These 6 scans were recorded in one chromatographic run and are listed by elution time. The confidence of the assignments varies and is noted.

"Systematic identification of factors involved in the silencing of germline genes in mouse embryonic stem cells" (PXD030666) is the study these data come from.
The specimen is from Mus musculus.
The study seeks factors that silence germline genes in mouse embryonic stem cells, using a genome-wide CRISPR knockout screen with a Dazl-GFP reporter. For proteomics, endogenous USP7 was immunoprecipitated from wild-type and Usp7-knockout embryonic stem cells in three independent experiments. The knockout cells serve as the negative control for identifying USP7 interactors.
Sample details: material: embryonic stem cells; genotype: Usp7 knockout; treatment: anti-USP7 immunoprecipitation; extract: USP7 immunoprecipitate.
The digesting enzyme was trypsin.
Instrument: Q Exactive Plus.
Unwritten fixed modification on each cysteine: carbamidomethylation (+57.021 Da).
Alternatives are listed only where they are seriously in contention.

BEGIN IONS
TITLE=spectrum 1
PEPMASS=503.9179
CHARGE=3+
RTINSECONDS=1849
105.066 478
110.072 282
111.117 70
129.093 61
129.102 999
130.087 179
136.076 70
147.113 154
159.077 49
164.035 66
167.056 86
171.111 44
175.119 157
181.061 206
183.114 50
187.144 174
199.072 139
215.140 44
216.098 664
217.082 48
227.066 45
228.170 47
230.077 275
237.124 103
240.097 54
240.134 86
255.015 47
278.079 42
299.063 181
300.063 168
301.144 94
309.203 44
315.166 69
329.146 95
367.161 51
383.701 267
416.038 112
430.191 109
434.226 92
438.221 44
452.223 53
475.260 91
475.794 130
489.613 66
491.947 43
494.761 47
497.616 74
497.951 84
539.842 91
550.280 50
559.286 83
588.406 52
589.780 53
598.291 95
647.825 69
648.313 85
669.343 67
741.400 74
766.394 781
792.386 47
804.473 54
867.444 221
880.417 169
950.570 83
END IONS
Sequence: SQVN(+0.98)NVTPGHTAQR
P(correct): 0.70
Next best: SQVNN(+0.98)VTPGHTAQR, probability 0.25
Labelled peaks for the first candidate: 110.072 is immonium H, 175.119 is y1, 199.072 is b2-NH3, 216.098 is b2, 315.166 is b3, 329.146 is int VN(+0.98)N, 383.701 is y7²⁺, 430.191 is b4, 434.226 is y8²⁺, 475.260 is y4, 589.780 is y11-NH3²⁺, 598.291 is y11²⁺, 647.825 is y12²⁺, 669.343 is y6, 766.394 is y7, 867.444 is y8, 880.417 is b9-H2O

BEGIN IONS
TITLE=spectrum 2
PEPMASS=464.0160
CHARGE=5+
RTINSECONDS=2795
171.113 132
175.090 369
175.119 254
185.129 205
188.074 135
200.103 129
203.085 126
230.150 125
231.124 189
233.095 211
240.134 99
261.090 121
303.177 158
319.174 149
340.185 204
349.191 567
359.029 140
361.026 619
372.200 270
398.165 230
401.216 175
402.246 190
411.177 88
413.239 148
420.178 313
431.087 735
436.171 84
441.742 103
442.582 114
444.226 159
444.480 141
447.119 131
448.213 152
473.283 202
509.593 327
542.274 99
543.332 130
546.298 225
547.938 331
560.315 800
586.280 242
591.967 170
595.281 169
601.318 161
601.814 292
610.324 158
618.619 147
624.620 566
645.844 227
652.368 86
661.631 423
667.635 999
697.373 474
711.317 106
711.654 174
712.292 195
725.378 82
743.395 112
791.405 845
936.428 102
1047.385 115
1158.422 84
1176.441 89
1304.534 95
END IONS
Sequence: IAMEN(+0.98)DDGRTEEEKHSAVQR
P(correct): 0.90
Calculated monoisotopic mass: 2315.0448 Da
Mass error: -0.5 ppm
Labelled peaks: 175.119 is y1, 185.129 is b2, 303.177 is y2, 340.185 is y6-H2O²⁺, 349.191 is y6²⁺, 402.246 is y3, 413.239 is y7²⁺, 473.283 is y4, 509.593 is y13³⁺, 547.938 is y14³⁺, 560.315 is y5, 586.280 is y15³⁺, 624.620 is y16³⁺, 667.635 is y17³⁺, 697.373 is y6, 711.317 is y18³⁺, 711.654 is y18³⁺ isotope, 936.428 is y16²⁺

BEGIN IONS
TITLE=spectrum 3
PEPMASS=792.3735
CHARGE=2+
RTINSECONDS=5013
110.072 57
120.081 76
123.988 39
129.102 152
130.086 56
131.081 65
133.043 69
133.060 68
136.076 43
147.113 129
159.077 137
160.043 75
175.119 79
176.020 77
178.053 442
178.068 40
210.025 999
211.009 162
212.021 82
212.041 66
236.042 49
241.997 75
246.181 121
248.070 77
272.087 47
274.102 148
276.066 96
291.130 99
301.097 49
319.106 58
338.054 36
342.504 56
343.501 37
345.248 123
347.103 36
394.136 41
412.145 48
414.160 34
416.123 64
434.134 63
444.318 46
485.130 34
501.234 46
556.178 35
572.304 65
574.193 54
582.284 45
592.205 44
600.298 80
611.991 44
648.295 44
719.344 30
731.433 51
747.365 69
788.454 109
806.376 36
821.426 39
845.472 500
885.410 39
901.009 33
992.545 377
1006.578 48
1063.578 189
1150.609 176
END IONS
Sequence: DCASSAQKSSLSSQK
P(correct): 0.80
Labelled peaks: 129.102 is y1-H2O, 130.086 is y1-NH3, 133.043 is immonium C(cam), 147.113 is y1, 248.070 is a2, 276.066 is b2, 319.106 is a3, 347.103 is b3, 416.123 is b4-H2O, 434.134 is b4, 574.193 is b6-H2O, 592.205 is b6, 992.545 is y9, 1063.578 is y10, 1150.609 is y11

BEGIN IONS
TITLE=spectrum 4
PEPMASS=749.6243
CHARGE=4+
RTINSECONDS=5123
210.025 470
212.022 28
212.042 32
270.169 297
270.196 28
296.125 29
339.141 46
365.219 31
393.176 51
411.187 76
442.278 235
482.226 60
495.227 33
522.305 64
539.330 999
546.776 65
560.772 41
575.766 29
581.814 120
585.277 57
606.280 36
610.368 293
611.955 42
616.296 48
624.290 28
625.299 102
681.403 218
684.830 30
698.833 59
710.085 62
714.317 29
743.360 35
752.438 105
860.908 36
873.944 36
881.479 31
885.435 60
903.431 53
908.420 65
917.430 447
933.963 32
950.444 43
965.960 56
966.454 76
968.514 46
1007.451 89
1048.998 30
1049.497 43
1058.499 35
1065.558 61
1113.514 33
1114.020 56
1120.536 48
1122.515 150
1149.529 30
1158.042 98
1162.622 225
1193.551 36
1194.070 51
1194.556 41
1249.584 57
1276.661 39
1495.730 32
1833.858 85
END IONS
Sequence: VSAGR(+14.02)GSM(+15.99)SSGLEFVSHNPPSEAAAPPVAR
P(correct): 0.75
Labelled peaks: 270.169 is y5²⁺, 339.141 is int SHN, 365.219 is int APPV, 411.187 is int PPSE, 442.278 is y4, 482.226 is int PPSEA, 495.227 is b11-H2O²⁺, 522.305 is y5-NH3, 539.330 is y5, 560.772 is b12²⁺, 581.814 is y12²⁺, 610.368 is y6, 611.955 is b18³⁺, 616.296 is b13-H2O²⁺, 625.299 is b13²⁺, 681.403 is y7, 698.833 is b14²⁺, 752.438 is y8, 873.944 is y17²⁺, 881.479 is y9, 908.420 is b18-H2O²⁺, 917.430 is b18²⁺, 950.444 is b10, 965.960 is b19²⁺, 966.454 is b19²⁺ isotope, 968.514 is y10, 1007.451 is b11, 1048.998 is b21-H2O²⁺, 1049.497 is b21-NH3²⁺, 1065.558 is y11, 1113.514 is b22-H2O²⁺, 1114.020 is b22-NH3²⁺, 1120.536 is b12, 1122.515 is b22²⁺, 1149.529 is b23-NH3²⁺, 1158.042 is b23²⁺, 1162.622 is y12, 1193.551 is b24²⁺, 1249.584 is b13, 1276.661 is y13, 1495.730 is b15, 1833.858 is b18

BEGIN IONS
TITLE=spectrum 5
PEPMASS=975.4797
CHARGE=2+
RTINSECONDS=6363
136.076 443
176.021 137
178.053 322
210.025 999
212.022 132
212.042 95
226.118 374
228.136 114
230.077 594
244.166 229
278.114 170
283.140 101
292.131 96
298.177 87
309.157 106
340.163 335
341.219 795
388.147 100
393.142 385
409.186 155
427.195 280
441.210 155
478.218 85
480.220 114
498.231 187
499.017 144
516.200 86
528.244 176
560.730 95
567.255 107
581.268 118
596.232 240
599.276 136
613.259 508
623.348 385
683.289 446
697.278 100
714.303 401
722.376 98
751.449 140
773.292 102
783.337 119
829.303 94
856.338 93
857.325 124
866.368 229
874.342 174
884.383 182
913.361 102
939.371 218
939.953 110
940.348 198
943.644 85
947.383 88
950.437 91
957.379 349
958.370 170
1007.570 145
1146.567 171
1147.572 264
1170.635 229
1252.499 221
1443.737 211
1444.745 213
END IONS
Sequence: DDYLSWYQQKPGQPPK
P(correct): 0.65
Labelled peaks: 136.076 is immonium Y, 244.166 is y2, 341.219 is y3, 623.348 is y6, 722.376 is y12²⁺, 751.449 is y7, 1007.570 is y9, 1170.635 is y10, 1443.737 is y12, 1444.745 is y12 isotope

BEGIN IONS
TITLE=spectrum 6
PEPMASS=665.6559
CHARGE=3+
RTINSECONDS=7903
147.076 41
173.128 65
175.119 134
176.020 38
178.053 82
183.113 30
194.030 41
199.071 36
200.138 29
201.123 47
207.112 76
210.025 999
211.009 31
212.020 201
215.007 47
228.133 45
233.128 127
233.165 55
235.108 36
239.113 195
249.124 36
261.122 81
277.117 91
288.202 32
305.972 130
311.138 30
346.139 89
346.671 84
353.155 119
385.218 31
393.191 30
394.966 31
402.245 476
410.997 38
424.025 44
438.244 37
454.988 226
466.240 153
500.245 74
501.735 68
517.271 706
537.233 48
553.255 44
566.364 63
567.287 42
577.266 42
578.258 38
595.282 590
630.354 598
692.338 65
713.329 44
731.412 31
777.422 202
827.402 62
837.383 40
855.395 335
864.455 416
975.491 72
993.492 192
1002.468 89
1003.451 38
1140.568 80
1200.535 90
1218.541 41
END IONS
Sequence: THNLEPYFESFIN(+0.98)NLR
P(correct): 0.99
Calculated monoisotopic mass: 1993.9534 Da
Mass error: -3.8 ppm
Labelled peaks: 175.119 is y1, 200.138 is int NL-CO, 207.112 is int SF-CO, 228.133 is int NL, 233.128 is int PY-CO, 235.108 is int SF, 239.113 is b2, 249.124 is int FE-CO, 261.122 is int PY, 277.117 is int FE, 288.202 is y2, 311.138 is int YF, 346.671 is b6²⁺, 353.155 is b3, 385.218 is y3-NH3, 402.245 is y3, 438.244 is a4, 466.240 is b4, 500.245 is y4-NH3, 501.735 is b8²⁺, 517.271 is y4, 537.233 is int EPYF, 567.287 is a5, 577.266 is b5-H2O, 578.258 is b5-NH3, 595.282 is b5, 630.354 is y5, 692.338 is b6, 777.422 is y6, 827.402 is a7, 837.383 is b7-H2O, 855.395 is b7, 864.455 is y7, 975.491 is y8-H2O, 993.492 is y8, 1002.468 is b8, 1140.568 is y9, 1200.535 is b10-H2O, 1218.541 is b10